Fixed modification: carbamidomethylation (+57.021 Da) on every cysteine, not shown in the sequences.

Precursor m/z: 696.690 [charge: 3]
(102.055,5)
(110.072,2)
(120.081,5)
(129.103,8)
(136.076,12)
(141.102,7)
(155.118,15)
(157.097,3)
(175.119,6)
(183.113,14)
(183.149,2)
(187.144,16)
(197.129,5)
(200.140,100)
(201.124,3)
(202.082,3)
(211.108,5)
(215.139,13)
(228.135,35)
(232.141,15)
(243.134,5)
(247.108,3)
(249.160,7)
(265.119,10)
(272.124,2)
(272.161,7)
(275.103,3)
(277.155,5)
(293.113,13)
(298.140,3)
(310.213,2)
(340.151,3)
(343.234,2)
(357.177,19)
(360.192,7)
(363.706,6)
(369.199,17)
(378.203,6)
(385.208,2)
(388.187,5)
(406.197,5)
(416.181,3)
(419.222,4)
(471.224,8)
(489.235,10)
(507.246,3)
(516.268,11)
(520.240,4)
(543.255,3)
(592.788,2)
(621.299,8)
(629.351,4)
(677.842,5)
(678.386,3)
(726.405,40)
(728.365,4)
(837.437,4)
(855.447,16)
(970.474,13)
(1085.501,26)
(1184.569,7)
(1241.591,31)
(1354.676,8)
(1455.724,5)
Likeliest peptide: NIEYLTLGVDN[+0.9840]Q[+0.9840]PLFHGR
Confidence: very high
Formula: C94H142N24O30
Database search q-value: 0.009
Peaks accounted for: 175.119 [y1] | 232.141 [y2] | 369.199 [y3] | 516.268 [y4] | 629.351 [y5] | 726.405 [y6] | 363.706 [y6(2+)] | 855.447 [y7] | 970.474 [y8] | 1085.501 [y9] | 543.255 [y9(2+)] | 1184.569 [y10] | 592.788 [y10(2+)] | 1241.591 [y11] | 621.299 [y11(2+)] | 1354.676 [y12] | 677.842 [y12(2+)] | 1455.724 [y13] | 728.365 [y13(2+)] | 228.135 [b2] | 357.177 [b3] | 520.240 [b4] | 211.108 [b2-17] | 340.151 [b3-17] | 200.140 [a2] | 129.103 [int. GV-28] | 157.097 [int. GV] | 187.144 [int. LT-28] | 197.129 [int. LT-18] | 215.139 [int. LT] | 243.134 [int. IE] | 249.160 [int. YL-28] | 265.119 [int. EY-28] | 272.124 [int. GVD] | 272.161 [int. TLG] | 275.103 [int. EY-18] | 277.155 [int. YL] | 293.113 [int. EY] | 360.192 [int. YLT-18] | 378.203 [int. YLT] | 385.208 [int. LGVD] | 388.187 [int. IEY-18] | 406.197 [int. IEY] | 507.246 [int. EYLT] | 102.055 [immonium E] | 110.072 [immonium H] | 120.081 [immonium F] | 136.076 [immonium Y]

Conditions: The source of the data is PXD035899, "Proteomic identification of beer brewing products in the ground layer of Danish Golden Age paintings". Recorded for this sample: material: painting ground layer (canvas). Proteolysis: trypsin. The measurements used Q Exactive HF as the mass spectrometer and HCD for fragmentation.